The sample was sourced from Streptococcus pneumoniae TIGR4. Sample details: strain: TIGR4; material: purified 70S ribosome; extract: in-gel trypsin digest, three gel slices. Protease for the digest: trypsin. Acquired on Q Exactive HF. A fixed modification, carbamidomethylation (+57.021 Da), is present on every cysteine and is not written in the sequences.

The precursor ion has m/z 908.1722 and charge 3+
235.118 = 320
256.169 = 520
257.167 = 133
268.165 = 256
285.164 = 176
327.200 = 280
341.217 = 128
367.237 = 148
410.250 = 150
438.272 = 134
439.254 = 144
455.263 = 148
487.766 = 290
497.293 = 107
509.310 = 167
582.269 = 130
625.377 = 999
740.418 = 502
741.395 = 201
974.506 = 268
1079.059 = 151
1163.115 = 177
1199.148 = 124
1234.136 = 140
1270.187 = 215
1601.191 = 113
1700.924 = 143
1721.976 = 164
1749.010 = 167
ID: ALAAAGLEVTAIRDVTPVPHN(deam)GARPPK - probable, 90%
Mass error: +0.8 ppm
Bonds covered: 8 of 26
Protein: Small ribosomal subunit protein uS11 (rpsK, P66359)
Residues: 97-123
Residues the ladder does not order: A1-A3, L7-V18, P19-H20, G22-R24, P25-K27
Labelled peaks:
* 235.118 = int(PH)
* 256.169 = b3
* 327.200 = b4
* 341.217 = y3
* 455.263 = b6
* 487.766 = y9^2+
* 625.377 = y6
* 740.418 = y7
* 974.506 = y9
* 1163.115 = y22^2+
* 1749.010 = b18